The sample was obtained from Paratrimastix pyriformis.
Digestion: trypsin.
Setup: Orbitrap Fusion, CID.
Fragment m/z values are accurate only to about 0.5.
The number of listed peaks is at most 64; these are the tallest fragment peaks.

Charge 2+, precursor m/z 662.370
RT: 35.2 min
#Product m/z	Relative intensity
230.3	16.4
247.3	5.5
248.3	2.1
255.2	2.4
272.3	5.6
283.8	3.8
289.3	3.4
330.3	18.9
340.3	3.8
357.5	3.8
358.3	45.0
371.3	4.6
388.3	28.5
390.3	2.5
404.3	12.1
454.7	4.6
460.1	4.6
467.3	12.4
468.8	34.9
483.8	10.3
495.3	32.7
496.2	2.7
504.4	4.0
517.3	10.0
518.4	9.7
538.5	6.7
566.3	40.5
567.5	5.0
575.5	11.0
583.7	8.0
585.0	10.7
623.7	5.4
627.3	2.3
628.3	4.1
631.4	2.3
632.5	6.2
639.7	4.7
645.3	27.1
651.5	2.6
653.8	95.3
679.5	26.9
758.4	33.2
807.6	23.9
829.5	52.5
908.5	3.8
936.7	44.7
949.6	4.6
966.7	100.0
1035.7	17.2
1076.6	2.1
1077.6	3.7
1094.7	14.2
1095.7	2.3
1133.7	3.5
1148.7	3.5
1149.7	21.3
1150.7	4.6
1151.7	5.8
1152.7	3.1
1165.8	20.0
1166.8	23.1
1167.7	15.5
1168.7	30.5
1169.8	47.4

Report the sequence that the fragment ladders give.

In neutral form, the 2+ precursor at m/z 662.370 has a mass of 1322.725 Da.

y series, reading in from the C-terminus, initial value water plus a proton (19.018):
y2 289.3: +270.3 = a gap (could be N + R, in either order)
y3 388.3: +99.0 = V
y4 517.3: +129.0 = E
y6 758.4: +241.1 = a gap (could be L/I + Q, in either order)
y7 829.5: +71.1 = A
y8 966.7: +137.2 = H
Between the last y ion and the whole peptide (MH+): 357.0 = Q with the terminal +229.16

The b ions, taken from the N-terminus, build up from a proton (1.007):
b1 358.3: +357.3 = Q with the terminal +229.16
b2 495.3: +137.0 = H
b3 566.3: +71.0 = A
b4 679.5: +113.2 = L/I
b5 807.6: +128.1 = Q
b6 936.7: +129.1 = E
b7 1035.7: +99.0 = V
b8 1149.7: +114.0 = N
(MH+ - H2O) less the final b ion: 156.0 = R

For the matched peptide, (+229.16)-QHALQEVNR, the calculated mass is 1322.726 Da. Note that the steps do not separate L from I.

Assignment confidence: 99%
Peak assignments: 272.3 y2-17; 289.3 y2; 330.3 a1; 358.3 b1; 371.3 y3-17; 388.3 y3; 404.3 b5(2+); 467.3 a2; 468.8 b6(2+); 483.8 y8(2+); 495.3 b2; 496.2 b2 isotope; 517.3 y4; 538.5 a3; 566.3 b3; 567.5 b3 isotope; 575.5 b8(2+); 627.3 y5-18; 628.3 y5-17; 651.5 a4; 653.8 precursor-18(2+); 679.5 b4; 758.4 y6; 807.6 b5; 829.5 y7; 936.7 b6; 949.6 y8-17; 966.7 y8; 1035.7 b7; 1149.7 b8; 1150.7 b8 isotope